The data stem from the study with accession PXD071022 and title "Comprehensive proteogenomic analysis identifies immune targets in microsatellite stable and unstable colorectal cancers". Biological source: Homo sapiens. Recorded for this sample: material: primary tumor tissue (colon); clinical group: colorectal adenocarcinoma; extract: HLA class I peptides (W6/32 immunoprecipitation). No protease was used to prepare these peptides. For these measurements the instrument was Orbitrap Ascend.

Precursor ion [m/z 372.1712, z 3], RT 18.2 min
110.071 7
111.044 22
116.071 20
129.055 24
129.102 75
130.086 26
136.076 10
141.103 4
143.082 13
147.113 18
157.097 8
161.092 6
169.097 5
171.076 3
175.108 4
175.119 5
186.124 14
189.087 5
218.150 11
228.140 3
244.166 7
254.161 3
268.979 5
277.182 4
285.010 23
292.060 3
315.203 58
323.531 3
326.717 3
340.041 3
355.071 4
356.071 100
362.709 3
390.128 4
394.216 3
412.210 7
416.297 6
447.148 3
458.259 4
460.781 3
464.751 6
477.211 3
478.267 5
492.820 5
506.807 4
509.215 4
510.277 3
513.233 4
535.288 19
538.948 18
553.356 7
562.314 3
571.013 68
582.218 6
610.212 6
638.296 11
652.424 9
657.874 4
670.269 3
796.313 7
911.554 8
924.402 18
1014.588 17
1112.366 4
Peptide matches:
* STCGKCGYPAK	0.99
Molecular formula: C46H75N13O15S2
Monoisotopic mass: 1113.4947 Da
Intensity explained: 33%
Cleavages seen: 8 of 10
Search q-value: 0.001
Precursor neutral mass: 1113.492 Da
Order taken from the database: S1-T2, G4-K5
Peaks accounted for:
129.102,y1-H2O
315.203,y3
130.086,y1-NH3
535.288,y5
147.113,y1
638.296,y6
218.150,y2
136.076,Y immonium
412.210,y8++
161.092,a2
189.087,b2
478.267,y4
477.211,b5
171.076,b2-H2O